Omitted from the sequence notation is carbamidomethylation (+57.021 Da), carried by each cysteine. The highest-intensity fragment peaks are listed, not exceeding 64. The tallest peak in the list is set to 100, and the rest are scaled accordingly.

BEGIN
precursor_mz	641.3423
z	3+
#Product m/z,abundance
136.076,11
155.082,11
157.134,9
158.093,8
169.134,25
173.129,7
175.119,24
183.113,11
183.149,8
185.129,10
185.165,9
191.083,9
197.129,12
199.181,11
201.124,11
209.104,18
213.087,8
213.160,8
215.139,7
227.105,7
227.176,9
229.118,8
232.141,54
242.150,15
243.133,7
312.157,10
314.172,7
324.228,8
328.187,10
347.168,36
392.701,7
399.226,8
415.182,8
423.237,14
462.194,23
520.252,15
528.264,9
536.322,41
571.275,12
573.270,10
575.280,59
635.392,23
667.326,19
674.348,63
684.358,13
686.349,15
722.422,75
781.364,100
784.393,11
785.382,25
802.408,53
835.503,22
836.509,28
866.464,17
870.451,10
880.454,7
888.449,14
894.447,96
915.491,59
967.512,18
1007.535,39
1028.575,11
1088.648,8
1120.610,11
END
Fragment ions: 175.119 y1, 232.141 y2, 347.168 y3, 462.194 y4, 575.280 y5, 674.348 y6, 802.408 y7, 915.491 y8, 1028.575 y9, 209.104 b2, 520.252 b5, 667.326 b6, 781.364 b7, 894.447 b8, 1007.535 b9, 1120.610 b10, 158.093 y1-NH3, 784.393 y7-H2O, 785.382 y7-NH3, 392.701 y7-H2O^2+, 185.165 internal VL-CO, 199.181 internal LL-CO, 201.124 internal LD-CO, 213.087 internal PD, 213.160 internal VL, 227.176 internal LL, 229.118 internal LD, 242.150 internal LQ, 312.157 internal PDV, 328.187 internal VLD, 573.270 internal PDVFN, 686.349 internal PDVFNL
Top hit: AHPDVFNLLLQVLDDGR
ID confidence: confident
Bonds covered: 13 of 16 | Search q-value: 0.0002 | Source protein: ATP-dependent Clp protease ATP-binding subunit ClpC (clpC1, A0ABY3YVF4) | Species: Streptomyces rimosus | Neutral mass: 1921.005 Da

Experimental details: Origin (species): Streptomyces rimosus subsp. rimosus. The protease used was trypsin. Instrument used: Q Exactive HF. The software merged each recognised isotope cluster into one peak at charge 1.